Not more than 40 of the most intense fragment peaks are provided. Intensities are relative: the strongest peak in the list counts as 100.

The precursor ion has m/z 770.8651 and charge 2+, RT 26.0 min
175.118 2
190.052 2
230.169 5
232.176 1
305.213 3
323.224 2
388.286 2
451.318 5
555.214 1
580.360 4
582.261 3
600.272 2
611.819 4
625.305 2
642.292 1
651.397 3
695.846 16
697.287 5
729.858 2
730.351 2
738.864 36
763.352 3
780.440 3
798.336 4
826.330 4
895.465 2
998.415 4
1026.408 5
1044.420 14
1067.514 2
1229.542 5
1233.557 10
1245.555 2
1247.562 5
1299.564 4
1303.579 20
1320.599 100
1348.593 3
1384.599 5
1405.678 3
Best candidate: (+42.01)-M(+15.99)EGNRDEAEK(+304.21) (0.90)
PTMs: acetylation on the N-terminus, oxidation on M1 and a TMTpro tag on K10
Molecular formula: C55[13C]7H102N16[15N]2O25S
Monoisotopic mass: 1539.7160 Da
Bonds covered: 7 of 9
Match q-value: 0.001
Measured neutral mass: 1539.716 Da
Order taken from the database: G3-R5
Labelled peaks: 190.052 is b1+, 305.213 is whole tag, 451.318 is y1+, 580.360 is y2+, 582.261 is b5-CH4SO+, 611.819 is y8++, 651.397 is y3+, 697.287 is b6-CH4SO+, 738.864 is prec-CH4SO++, 780.440 is y4+, 826.330 is b7-CH4SO+, 895.465 is y5+, 1026.408 is b9-CH4SO+

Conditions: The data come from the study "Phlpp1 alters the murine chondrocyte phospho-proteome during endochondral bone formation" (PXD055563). Species: Mus musculus. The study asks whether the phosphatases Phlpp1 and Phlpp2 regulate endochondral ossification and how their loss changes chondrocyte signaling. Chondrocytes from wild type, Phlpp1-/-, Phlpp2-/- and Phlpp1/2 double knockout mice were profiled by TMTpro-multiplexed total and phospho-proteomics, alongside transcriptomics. Recorded for this sample: material: chondrocytes; extract: total protein (unenriched); fraction: 11. Digestion of the proteins employed trypsin. Run on Orbitrap Fusion Lumos.